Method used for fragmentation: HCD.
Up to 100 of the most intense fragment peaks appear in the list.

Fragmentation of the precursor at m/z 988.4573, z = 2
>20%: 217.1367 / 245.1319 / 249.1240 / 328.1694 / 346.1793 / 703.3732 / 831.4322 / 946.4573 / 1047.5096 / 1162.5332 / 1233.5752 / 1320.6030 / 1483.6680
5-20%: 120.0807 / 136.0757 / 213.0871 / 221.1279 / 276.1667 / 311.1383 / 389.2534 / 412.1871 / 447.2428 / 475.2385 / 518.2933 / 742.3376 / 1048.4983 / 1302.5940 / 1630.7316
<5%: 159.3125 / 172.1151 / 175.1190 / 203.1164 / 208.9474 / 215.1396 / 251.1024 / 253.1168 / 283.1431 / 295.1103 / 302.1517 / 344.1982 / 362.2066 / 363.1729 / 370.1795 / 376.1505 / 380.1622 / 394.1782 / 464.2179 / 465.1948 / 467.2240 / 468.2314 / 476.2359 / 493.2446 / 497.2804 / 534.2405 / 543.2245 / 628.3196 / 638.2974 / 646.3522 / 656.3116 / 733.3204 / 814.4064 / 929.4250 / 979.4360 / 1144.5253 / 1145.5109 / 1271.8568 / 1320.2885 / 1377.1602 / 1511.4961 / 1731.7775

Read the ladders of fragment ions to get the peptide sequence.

The 2+ precursor at m/z 988.4573 corresponds to a neutral mass of 1974.900 Da.

The y series is read from the C-terminus and starts from water plus a proton (19.018):
y1 175.1190: +156.1012 = R
y2 276.1667: +101.0477 = T
y3 389.2534: +113.0867 = L/I
y4 518.2933: +129.0399 = E
y5 646.3522: +128.0589 = Q
y6 703.3732: +57.0210 = G
y7 831.4322: +128.0590 = Q
y8 946.4573: +115.0251 = D
y9 1047.5096: +101.0523 = T
y10 1162.5332: +115.0236 = D
y11 1233.5752: +71.0420 = A
y12 1320.6030: +87.0278 = S
y13 1483.6680: +163.0650 = Y
y14 1630.7316: +147.0636 = F
y15 1731.7775: +101.0459 = T
How far from the last y ion to MH+? 244.13 = possibly F + P, or L/I + M

b fragments, read from the N-terminus, starting with one proton (1.007):
b2 245.1319: +244.1246 = possibly F + P, or L/I + M
b3 346.1793: +101.0474 = T
b4 493.2446: +147.0653 = F
b5 656.3116: +163.0670 = Y

From these steps alone: <gap 244.1246>TFYSADTDQGQELTR. Each L may be isoleucine.

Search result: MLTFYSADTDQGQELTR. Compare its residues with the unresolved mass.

The gap of 244.1246 is ML, calculated 244.125.
Calculated mass 1974.899 Da; observed 1974.900 Da.

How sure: very high, 99%
Fragment matches: F immonium at 120.0807, Y immonium at 136.0757, y1 at 175.1190, int LT at 215.1396, a2 at 217.1367, int TF-CO at 221.1279, b2 at 245.1319, int TF at 249.1240, int YS at 251.1024, y2 at 276.1667, int FY-CO at 283.1431, int FY at 311.1383, b3-H2O at 328.1694, int LTF-H2O at 344.1982, b3 at 346.1793, int LTF at 362.2066, y3 at 389.2534, int TFY-H2O at 394.1782, int TFY at 412.1871, b4-H2O at 475.2385, b4 at 493.2446, y4 at 518.2933, a5 at 628.3196, b5-H2O at 638.2974, y5 at 646.3522, b5 at 656.3116, y6 at 703.3732, y13++ at 742.3376, y7-NH3 at 814.4064, y7 at 831.4322, y8 at 946.4573, y9 at 1047.5096, y10-H2O at 1144.5253, y10-NH3 at 1145.5109, y10 at 1162.5332, y11 at 1233.5752, y12-H2O at 1302.5940, y12 at 1320.6030, y13 at 1483.6680, y14 at 1630.7316, y15 at 1731.7775